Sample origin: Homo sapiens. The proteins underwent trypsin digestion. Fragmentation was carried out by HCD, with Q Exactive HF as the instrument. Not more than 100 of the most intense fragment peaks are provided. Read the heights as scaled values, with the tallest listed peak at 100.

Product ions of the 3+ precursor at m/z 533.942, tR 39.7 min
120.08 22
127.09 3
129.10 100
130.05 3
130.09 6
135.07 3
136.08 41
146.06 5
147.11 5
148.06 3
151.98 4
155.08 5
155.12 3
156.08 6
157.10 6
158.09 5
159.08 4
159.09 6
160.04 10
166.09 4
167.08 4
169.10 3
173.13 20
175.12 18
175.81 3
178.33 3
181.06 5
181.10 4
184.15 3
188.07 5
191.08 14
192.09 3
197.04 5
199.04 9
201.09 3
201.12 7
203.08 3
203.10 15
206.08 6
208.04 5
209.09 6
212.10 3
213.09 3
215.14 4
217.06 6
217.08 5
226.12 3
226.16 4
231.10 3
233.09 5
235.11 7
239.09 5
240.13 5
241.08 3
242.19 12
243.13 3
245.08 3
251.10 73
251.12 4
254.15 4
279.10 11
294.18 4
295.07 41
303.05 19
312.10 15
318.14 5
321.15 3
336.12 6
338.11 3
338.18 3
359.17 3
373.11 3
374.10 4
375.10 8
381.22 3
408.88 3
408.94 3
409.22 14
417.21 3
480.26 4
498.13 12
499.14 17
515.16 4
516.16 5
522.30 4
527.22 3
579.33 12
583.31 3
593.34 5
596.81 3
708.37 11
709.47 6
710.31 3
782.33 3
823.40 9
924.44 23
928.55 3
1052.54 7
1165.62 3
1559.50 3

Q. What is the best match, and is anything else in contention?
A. DYGVLKTDEGIAYR
Assignment confidence: almost certain, 99%
Other candidates: none

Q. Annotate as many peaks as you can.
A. 251.10 -> a2, 136.08 -> immonium Y, 924.44 -> y8, 175.12 -> y1, 409.22 -> y3, 579.33 -> y5, 279.10 -> b2, 708.37 -> y6, 823.40 -> y7, 1052.54 -> y9, 336.12 -> b3, 158.09 -> y1-17, 522.30 -> y4, 338.18 -> y2, 1165.62 -> y10, 583.31 -> y10^2, 321.15 -> y2-17

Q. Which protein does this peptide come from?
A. Peroxiredoxin-2 (PRDX2, P32119), residues 114 to 127.

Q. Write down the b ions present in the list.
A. b2 and b3.